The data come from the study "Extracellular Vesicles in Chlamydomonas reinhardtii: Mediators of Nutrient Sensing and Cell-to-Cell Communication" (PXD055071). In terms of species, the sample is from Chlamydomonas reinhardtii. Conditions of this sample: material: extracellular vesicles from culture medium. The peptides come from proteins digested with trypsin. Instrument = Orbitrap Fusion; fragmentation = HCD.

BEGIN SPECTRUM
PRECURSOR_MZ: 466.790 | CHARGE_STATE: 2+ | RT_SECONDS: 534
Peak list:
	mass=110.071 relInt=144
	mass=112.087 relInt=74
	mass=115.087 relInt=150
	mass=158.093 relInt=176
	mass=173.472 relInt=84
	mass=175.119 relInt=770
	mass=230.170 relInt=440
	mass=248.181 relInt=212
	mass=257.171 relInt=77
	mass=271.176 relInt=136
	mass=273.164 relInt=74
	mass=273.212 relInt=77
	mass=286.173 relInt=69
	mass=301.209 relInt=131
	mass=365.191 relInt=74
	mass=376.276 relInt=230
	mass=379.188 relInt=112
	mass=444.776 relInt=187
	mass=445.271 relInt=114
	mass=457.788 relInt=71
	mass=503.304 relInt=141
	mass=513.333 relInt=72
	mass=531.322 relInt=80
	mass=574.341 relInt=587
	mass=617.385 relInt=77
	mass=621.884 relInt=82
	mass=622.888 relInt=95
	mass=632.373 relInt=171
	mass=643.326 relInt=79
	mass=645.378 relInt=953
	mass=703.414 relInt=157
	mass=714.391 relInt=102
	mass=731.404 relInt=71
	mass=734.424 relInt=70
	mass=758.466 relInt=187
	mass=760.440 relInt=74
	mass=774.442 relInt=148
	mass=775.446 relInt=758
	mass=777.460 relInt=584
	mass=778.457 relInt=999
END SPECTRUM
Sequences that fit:
  [TMT6plex]-ATTAALR, probability 0.99
PTMs: a TMT 6/10/11-plex tag on the N-terminus
Chemical formula: C37[13C]4H74N11[15N]O12
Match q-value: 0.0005
Annotated peaks: 645.378 b5, 175.119 y1, 574.341 b4, 230.170 tag ion, 758.466 b6, 158.093 y1-NH3, 632.373 y6, 503.304 b3, 271.176 y2-NH3, 301.209 b1, 531.322 y5, 617.385 a5, 273.212 a1, 112.087 imm R-NH3, 457.788 precursor-H2O 2+